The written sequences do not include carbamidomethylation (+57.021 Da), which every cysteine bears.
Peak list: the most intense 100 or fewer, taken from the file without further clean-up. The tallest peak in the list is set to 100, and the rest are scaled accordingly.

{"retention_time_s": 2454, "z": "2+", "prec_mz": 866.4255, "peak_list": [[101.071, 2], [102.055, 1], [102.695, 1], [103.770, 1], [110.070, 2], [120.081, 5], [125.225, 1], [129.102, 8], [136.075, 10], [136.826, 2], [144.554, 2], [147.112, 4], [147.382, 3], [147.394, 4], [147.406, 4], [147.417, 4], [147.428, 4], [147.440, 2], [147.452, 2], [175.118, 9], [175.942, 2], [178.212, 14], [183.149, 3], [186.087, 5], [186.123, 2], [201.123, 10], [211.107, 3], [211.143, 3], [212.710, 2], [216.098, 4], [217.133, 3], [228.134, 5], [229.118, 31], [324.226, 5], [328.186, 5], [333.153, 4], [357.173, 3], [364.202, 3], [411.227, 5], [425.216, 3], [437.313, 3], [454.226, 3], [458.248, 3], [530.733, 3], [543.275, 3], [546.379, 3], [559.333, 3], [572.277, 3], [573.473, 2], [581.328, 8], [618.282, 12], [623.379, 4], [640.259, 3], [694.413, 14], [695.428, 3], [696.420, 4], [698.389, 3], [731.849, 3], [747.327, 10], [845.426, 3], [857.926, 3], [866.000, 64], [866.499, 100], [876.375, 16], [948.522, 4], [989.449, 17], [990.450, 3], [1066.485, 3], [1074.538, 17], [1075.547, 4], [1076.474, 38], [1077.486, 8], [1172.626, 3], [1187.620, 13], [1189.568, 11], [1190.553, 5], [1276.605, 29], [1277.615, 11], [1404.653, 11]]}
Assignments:
m/z 175.12: y1 +R
m/z 458.25: y3 +PW
m/z 618.28: y4 +C
m/z 747.33: y5 +E
m/z 876.38: y6 +E
m/z 989.45: y7 +L
m/z 1076.47: y8 +S
m/z 1189.57: y9 +L
m/z 1276.61: y10 +S
m/z 1404.65: y11 +Q
m/z 229.12: b2 +VE
m/z 328.19: b3 +V
m/z 543.28: b5 +QS
m/z 211.11: b2-H2O
m/z 201.12: a2
m/z 216.10: internal-QS
m/z 228.13: internal-VQ
m/z 357.17: internal-EVQ
m/z 101.07: immonium Q
m/z 102.06: immonium E
m/z 990.45: y7 M+1
m/z 1077.49: y8 M+1
m/z 1190.55: y9 M+1
m/z 1277.62: y10 M+1
Leading candidate: VEVQSLSLEECPWR, probability 99%
PTMs: only the fixed ones
Precursor error: +3.9 ppm
Residues whose order the peaks leave open: V1-E2, P12-W13

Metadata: The sample: run type: standard; material: synthetic tryptic peptide pool. Instrument = Orbitrap Fusion ETD; fragmentation = HCD. Origin: chemical peptide synthesis.